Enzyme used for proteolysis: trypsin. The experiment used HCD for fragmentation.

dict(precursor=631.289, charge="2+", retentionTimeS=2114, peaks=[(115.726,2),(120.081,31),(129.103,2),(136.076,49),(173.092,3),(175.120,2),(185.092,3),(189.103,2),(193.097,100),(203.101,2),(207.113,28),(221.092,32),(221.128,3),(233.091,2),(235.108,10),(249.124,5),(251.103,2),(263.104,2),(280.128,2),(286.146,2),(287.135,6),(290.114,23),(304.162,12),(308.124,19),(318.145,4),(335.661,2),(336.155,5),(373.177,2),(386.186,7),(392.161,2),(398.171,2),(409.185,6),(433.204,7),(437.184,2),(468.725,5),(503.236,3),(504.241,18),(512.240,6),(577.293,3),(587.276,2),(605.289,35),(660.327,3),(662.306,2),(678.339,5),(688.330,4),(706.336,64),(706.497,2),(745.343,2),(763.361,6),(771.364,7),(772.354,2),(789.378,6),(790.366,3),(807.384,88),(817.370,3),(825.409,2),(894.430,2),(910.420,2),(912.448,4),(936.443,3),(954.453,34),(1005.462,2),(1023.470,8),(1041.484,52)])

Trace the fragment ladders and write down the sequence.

The precursor's neutral mass is 1260.563 Da, given m/z 631.289 and charge 2+.

y series, reading in from the C-terminus, initial value water plus a proton (19.018):
y2 304.162: +285.144 = a gap that may be E + R, or V + W (this step gives no order)
y3 433.204: +129.042 = E
y4 504.241: +71.037 = A
y5 605.289: +101.048 = T
y6 706.336: +101.047 = T
y7 807.384: +101.048 = T
y8 954.453: +147.069 = F
y9 1041.484: +87.031 = S
MH+ minus the last y ion: 220.09 = a gap that may be G + Y (this step gives no order)

b ladder (N-terminus first), start = proton (1.007):
b2 221.092: +220.085 = a gap that may be G + Y (this step gives no order)
b3 308.124: +87.032 = S

These singly charged ions give only part of the sequence: <220.085>SFTTTAE<285.144>.

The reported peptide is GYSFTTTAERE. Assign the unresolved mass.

220.085 = GY (calculated 220.085)
285.144 = RE (calculated 285.144)
Peptide mass: 1260.562 Da (calculated).

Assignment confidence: confident, 99%
Assigned peaks:
imm F: 120.081
imm Y: 136.076
internal TA: 173.092
internal TT-18: 185.092
a2: 193.097
internal TT: 203.101
internal SF-28: 207.113
b2: 221.092
internal FT-28: 221.128
internal YS-18: 233.091
internal SF: 235.108
internal FT: 249.124
internal YS: 251.103
a3: 280.128
y2-17: 287.135
b3-18: 290.114
y2: 304.162
b3: 308.124
internal SFT-18: 318.145
internal SFT: 336.155
internal YSF: 398.171
y3: 433.204
b4-18: 437.184
y8-18^2: 468.725
y4: 504.241
y9-18^2: 512.240
y5-18: 587.276
y5: 605.289
y6-18: 688.330
y6: 706.336
y7-18: 789.378
y7: 807.384
y8-18: 936.443
y8: 954.453
y9-18: 1023.470
y9: 1041.484